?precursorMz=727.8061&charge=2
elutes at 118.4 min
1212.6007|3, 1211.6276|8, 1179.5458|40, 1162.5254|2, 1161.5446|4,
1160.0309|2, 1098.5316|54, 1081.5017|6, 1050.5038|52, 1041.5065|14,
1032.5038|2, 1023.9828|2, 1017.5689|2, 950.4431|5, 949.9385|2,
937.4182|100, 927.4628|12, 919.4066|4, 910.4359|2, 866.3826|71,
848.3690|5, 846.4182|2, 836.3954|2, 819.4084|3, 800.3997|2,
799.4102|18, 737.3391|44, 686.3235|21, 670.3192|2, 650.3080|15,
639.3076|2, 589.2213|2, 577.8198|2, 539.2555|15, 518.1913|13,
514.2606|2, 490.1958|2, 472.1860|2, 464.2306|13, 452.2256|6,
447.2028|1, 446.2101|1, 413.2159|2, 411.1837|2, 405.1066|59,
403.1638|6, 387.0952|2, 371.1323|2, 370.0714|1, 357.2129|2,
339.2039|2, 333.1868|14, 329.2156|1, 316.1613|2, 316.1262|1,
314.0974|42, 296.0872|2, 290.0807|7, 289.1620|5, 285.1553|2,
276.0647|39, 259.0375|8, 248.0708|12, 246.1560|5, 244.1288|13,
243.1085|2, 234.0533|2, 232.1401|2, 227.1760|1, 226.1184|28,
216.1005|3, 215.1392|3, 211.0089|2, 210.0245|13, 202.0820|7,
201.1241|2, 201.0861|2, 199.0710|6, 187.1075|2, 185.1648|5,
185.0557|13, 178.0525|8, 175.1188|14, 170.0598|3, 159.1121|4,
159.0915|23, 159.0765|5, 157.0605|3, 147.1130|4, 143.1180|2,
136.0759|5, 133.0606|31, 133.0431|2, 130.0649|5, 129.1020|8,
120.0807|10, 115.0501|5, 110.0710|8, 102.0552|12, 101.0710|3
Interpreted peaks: 102.0552 imm. E | 133.0431 imm. C(cam) | 159.0765 internal-SA | 159.0915 imm. W | 175.1188 y1 | 201.0861 internal-AE | 246.1560 y2 | 248.0708 a2 | 276.0647 b2 | 290.0807 internal-C[Carbamidomethyl]E | 316.1613 y3-NH3 | 333.1868 y3 | 387.0952 b3-H2O | 403.1638 internal-C[Carbamidomethyl]EL | 405.1066 b3 | 447.2028 y4-NH3 | 464.2306 y4 | 490.1958 a4 | 518.1913 b4 | 650.3080 y5 | 737.3391 y6 | 848.3690 y7-H2O | 866.3826 y7 | 919.4066 y8-H2O | 937.4182 y8 | 1050.5038 y9 | 1161.5446 y10-H2O | 1162.5254 y10-NH3 | 1179.5458 y10
First choice: DC[Carbamidomethyl]ELAESWMSAR - 99%
Modified residues: carbamidomethylation on C2; Elemental formula: C59H91N17O22S2; Monoisotopic mass: 1453.5966 Da; Share of listed intensity explained: 55%; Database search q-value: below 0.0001; Taxon: Drosophila melanogaster; Residues whose order the peaks leave open: D1-C2
Probable co-eluting peptide: GSVLGNQLFSYGGR (2+, m/z 727.87): 232.1401 y2 | 244.1288 b3 | 289.1620 y3 | 357.2129 b4 | 452.2256 y4 | 539.2555 y5 | 686.3235 y6 | 799.4102 y7 | 927.4628 y8 | 1041.5065 y9 | 1098.5316 y10

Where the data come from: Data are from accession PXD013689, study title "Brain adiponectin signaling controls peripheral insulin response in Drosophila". The material is from Drosophila melanogaster. Sample conditions: material: whole larvae lysate; extract: anti-Myc immunoprecipitation. The sample was digested using trypsin. Data acquired on Q Exactive.